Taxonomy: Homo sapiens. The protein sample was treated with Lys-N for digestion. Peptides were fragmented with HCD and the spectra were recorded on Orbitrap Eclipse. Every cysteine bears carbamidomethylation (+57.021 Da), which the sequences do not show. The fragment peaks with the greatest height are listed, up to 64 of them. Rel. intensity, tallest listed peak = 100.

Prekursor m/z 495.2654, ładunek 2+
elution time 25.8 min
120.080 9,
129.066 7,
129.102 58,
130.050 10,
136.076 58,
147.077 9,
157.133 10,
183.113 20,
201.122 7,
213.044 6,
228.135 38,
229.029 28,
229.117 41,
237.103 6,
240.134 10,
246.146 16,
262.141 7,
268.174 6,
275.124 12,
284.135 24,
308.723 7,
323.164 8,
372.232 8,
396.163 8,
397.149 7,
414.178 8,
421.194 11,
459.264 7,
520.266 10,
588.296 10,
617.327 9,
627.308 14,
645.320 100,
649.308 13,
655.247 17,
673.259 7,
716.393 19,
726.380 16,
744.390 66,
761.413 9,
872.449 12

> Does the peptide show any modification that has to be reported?
No modifications to list.

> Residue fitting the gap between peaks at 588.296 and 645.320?
A residue mass of 57.021, that of glycine (G), matches the observed gap of 57.024.

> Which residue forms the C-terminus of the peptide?
Valine, V.

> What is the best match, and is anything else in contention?
KAATSEGVQV 0.99

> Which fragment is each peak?
246.146 = y2; 588.296 = b6; 645.320 = b7; 323.164 = b7++; 744.390 = b8; 872.449 = b9; 228.135 = y2-H2O; 229.117 = y2-NH3; 183.113 = b2-NH3; 627.308 = b7-H2O; 726.380 = b8-H2O; 617.327 = a7; 716.393 = a8